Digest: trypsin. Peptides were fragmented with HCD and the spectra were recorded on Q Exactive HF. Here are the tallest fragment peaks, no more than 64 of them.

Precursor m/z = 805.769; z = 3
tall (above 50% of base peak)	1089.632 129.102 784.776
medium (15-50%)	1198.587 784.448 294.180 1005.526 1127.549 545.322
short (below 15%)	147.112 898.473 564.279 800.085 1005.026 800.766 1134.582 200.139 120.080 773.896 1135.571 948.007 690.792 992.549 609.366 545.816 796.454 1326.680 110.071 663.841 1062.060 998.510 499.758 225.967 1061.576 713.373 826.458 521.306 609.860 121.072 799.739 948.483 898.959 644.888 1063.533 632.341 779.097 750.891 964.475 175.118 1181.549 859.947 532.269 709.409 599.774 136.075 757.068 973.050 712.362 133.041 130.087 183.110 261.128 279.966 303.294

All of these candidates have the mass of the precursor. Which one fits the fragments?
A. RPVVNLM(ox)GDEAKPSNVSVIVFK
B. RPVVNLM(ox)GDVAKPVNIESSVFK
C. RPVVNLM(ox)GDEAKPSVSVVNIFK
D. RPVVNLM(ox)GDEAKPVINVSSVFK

C, RPVVNLM(ox)GDEAKPSVSVVNIFK. b and y ions that find a matching peak: 17 for A, 7 for B, 20 for C and 17 for D.

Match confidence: 90%
Assignments:
147.112 y1
294.180 y2
521.306 y4
1089.632 y10
545.322 y10 2+
609.366 y11 2+
644.888 y12 2+
709.409 y13 2+
826.458 b7
998.510 b9
499.758 b9 2+
1127.549 b10
564.279 b10 2+
1198.587 b11
1326.680 b12
663.841 b12 2+
898.473 b17 2+
948.007 b18 2+
1005.026 b19 2+
1061.576 b20 2+
129.102 y1-H2O
130.087 y1-NH3
859.947 y16-H2O 2+
1134.582 b11-CH4SO
1181.549 b11-NH3
200.139 AK internal
261.128 LM(ox) internal
120.080 immonium F
1005.526 b19 2+ M+1